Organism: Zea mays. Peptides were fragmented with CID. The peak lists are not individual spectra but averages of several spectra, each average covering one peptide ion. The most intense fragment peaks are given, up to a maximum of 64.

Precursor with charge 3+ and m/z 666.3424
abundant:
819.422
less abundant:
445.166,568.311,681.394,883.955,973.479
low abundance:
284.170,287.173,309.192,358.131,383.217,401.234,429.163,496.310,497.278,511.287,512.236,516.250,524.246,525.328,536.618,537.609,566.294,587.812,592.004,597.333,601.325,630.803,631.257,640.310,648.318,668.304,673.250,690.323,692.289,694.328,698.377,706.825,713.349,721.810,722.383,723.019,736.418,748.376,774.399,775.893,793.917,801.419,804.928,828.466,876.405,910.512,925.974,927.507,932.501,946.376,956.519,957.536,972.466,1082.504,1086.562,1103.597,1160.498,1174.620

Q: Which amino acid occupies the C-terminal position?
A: Lysine [K].

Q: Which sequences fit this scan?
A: ETYSTQLAFQFLGNIHK
Posterior probability: 0.99

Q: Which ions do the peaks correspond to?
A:
- 284.17: y(2)
- 511.29: y(4)
- 568.31: y(5)
- 587.81: y(10)^2+
- 681.39: y(6)
- 692.29: b(6)-H2O
- 793.92: y(14)-NH3^2+
- 828.47: y(7)
- 876.41: b(8)-H2O
- 883.96: y(15)^2+
- 956.52: y(8)
- 957.54: y(8) isotope
- 1086.56: y(9)-NH3
- 1103.60: y(9)
- 1174.62: y(10)

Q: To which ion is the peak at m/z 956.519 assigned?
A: m/z 956.519 represents y(8), namely the last 8 residues (QFLGNIHK), charge 1+.

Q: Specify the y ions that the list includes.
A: y2, y4, y5, y6, y7, y8, y9, y10 and y15.